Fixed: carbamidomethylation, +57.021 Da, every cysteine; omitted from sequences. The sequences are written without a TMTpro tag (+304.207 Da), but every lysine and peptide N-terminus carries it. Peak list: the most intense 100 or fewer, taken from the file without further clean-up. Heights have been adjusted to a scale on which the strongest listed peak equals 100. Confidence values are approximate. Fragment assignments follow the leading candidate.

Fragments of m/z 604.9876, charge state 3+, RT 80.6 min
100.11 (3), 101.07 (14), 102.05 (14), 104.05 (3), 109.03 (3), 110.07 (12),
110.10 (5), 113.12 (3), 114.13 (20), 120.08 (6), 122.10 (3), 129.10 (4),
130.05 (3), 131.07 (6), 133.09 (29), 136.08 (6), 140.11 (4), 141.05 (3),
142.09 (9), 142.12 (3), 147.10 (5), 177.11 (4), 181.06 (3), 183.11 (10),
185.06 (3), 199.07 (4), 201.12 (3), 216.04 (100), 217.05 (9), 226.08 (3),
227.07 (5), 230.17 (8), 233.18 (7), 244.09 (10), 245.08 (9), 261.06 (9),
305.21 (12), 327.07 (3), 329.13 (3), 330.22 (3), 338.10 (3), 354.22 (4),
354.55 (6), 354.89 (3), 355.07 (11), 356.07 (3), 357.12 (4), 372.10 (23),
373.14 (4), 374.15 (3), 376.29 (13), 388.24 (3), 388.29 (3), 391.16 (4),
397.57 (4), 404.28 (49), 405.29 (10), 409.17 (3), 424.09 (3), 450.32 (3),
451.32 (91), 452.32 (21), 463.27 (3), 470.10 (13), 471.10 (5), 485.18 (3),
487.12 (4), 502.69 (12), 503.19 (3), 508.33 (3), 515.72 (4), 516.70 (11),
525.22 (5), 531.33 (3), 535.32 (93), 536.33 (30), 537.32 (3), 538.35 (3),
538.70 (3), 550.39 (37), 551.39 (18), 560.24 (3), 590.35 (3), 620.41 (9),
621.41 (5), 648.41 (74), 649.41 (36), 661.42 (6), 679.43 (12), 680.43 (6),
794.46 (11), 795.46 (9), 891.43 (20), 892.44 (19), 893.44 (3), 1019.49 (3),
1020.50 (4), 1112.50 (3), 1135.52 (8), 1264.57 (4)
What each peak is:
- 451.32: y1 +K
- 550.39: y2 +V
- 679.43: y3 +E
- 794.46: y4 +D
- 404.28: b1 +V
- 535.32: b2 +M
- 648.41: b3 +I
- 891.43: b4 +Y(+79.97)
- 1019.49: b5 +Q
- 661.42: y3-H2O
- 376.29: a1
- 620.41: a3
- 227.07: internal DE-H2O
- 244.09: internal QD
- 245.08: internal DE
- 329.13: internal IY(+79.97)-CO
- 357.12: internal IY(+79.97)
- 372.10: internal Y(+79.97)Q
- 373.14: internal QDE
- 485.18: internal IY(+79.97)Q
- 487.12: internal Y(+79.97)QD
- 101.07: immonium Q
- 102.05: immonium E
- 104.05: immonium M
- 136.08: immonium Y
- 216.04: immonium Y(ph)
- 305.21: whole tag
- 217.05: immonium Y(ph) isotope
- 405.29: b1 isotope
- 452.32: y1 isotope
- 536.33: b2 isotope
- 551.39: y2 isotope
- 621.41: a3 isotope
- 649.41: b3 isotope
- 680.43: y3 isotope
- 795.46: y4 isotope
- 892.44: b4 isotope
- 893.44: b4 2nd isotope
First choice: VMIY(+79.97)QDEVK [99%]
Mass error: +1.1 ppm
Matched intensity: 71%
Cleavages seen: 8 of 8
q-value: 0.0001
Observed mass: 1811.941 Da

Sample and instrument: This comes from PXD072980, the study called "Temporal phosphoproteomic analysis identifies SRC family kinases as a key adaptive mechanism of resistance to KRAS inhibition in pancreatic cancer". The sample derives from Homo sapiens. Experimental condition: strain: Panc 04.03; material: pancreatic cancer cells. Digested with trypsin. Spectra were recorded on Orbitrap Exploris 480 using HCD fragmentation.